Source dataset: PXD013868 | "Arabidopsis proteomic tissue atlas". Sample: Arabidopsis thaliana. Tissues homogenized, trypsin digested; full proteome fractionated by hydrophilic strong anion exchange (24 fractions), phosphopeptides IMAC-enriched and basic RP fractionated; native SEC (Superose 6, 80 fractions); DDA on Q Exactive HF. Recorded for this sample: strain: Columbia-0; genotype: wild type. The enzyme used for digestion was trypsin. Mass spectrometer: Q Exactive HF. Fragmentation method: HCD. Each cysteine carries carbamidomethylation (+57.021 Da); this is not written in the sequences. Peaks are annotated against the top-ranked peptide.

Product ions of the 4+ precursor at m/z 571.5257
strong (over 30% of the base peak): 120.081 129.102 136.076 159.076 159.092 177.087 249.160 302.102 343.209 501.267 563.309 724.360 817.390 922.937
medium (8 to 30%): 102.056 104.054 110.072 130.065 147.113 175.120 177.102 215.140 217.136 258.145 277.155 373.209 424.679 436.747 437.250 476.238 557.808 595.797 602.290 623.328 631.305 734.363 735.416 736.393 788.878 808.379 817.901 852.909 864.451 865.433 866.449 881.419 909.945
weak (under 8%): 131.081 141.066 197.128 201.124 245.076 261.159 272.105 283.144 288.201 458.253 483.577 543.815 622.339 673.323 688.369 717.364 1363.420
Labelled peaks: y2 +TG 177.09 | b5 622.34 | b7(2+) +LH 436.75 | b8(2+) +E 501.27 | b9(2+) +I 557.81 | b10(2+) +M 623.33 | b12(2+) +SD 724.36 | b13(2+) +E 788.88 | b14(2+) +G 817.39 | b15(2+) +A 852.91 | b16(2+) +G 881.42 | y2-H2O 159.08 | b14-H2O(2+) 808.38 | b17-H2O(2+) 922.94 | imm. E 102.06 | imm. M 104.05 | imm. H 110.07
Sequences that fit:
#1 RQHSLLHEIMSDEGAGTMITG (firm)
Modifications: none | Elemental formula: C94H155N29O33S2 | Monoisotopic mass: 2282.0784 Da | Precursor error: -2.0 ppm | Explained intensity: 39% | Cleavages seen: 11 of 20 | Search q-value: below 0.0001 | Order taken from the database: R1-L5, L6-H7, S11-D12, T17-I19, T20-G21